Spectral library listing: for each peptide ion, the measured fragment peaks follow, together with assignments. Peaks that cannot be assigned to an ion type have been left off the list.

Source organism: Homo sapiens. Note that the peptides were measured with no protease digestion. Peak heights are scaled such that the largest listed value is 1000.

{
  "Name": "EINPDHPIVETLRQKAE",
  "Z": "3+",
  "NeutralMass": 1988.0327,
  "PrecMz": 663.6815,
  "x": [1746.902,1729.889,1632.873,1614.854,1420.789,1402.780,1283.738,1073.595,974.531,877.463,873.963,845.487,768.415,631.353,464.189,423.245,357.177,350.145,339.167,253.094,243.134,225.124,219.097,215.139,213.087,148.061],
  "i": [308,97,1000,111,342,111,548,74,63,28,212,70,50,37,42,26,27,55,60,43,94,77,46,345,27,72],
  "annotation": ["y15","y15-NH3","y14","y14-H2O","y12","y12-H2O","y11","y9","y8","b15-NH3²⁺","y15²⁺","y7","y13²⁺","y5","internal NPDH","y7²⁺","b3","internal PDH","b3-H2O","internal DH","b2","b2-H2O","y2","a2","internal PD","y1"]
}
Certainty: confident, 99%

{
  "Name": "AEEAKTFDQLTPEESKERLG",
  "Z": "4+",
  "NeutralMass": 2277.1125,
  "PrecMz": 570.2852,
  "x": [2078.036,2060.045,1948.993,1877.958,1145.591,1044.529,947.476,875.435,824.921,818.436,693.351,689.400,685.352,629.833,564.286,227.103,215.140,201.088,200.139,199.108,173.092,120.081],
  "i": [120,284,68,85,252,1000,36,55,31,76,54,35,50,49,19,23,19,191,22,18,227,41],
  "annotation": ["y18","y18-H2O","y17","y16","y10","y9","y8","y15²⁺","y14²⁺","y7","y18³⁺","y6","y12-NH3²⁺","y11²⁺","y10-H2O²⁺","internal PE","internal LT","b2","internal AK","internal TP","a2","immonium F"]
}
Certainty: confident, 98%

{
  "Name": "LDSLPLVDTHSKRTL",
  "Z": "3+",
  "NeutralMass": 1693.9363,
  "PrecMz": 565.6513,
  "x": [1266.729,1056.576,842.478,791.442,782.923,741.438,733.917,624.858,585.339,316.151,298.140,229.119,215.138,211.144,201.124,183.149],
  "i": [1000,120,105,43,16,32,66,57,22,70,70,78,17,47,58,59],
  "annotation": ["y11","y9","y7","y14²⁺","y14-NH3²⁺","y6","y13²⁺","y11-H2O²⁺","y10²⁺","b3","b3-H2O","b2","y2-H2O","internal LP","a2","internal LP-CO"]
}
Certainty: confident, 99%